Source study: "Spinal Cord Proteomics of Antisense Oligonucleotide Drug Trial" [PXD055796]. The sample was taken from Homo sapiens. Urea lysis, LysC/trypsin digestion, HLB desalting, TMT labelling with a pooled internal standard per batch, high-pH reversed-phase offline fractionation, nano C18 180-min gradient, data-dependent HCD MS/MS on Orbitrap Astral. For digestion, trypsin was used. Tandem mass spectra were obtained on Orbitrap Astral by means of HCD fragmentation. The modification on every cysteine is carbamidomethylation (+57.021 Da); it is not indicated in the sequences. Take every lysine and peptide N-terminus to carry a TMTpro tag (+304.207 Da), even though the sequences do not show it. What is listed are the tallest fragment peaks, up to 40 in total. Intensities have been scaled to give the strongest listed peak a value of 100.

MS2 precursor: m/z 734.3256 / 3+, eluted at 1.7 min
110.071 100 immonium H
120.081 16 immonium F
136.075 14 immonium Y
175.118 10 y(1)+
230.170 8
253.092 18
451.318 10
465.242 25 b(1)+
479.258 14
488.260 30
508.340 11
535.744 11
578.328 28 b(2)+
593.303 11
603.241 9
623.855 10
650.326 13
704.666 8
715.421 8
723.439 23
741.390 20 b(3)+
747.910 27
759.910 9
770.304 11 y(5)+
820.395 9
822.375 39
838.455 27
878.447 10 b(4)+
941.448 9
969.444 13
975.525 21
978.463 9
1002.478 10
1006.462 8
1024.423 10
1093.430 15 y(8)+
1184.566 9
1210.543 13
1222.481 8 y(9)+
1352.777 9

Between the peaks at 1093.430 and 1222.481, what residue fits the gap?
The peaks are 129.051 apart, matching glutamate (E) with residue mass 129.043.

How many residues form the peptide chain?
Residues: 14.

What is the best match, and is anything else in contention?
1. CLYHTEGEHCQFCR: almost certain

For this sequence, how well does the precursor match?
That is an error of -1.1 ppm, since the calculated m/z is 734.3264.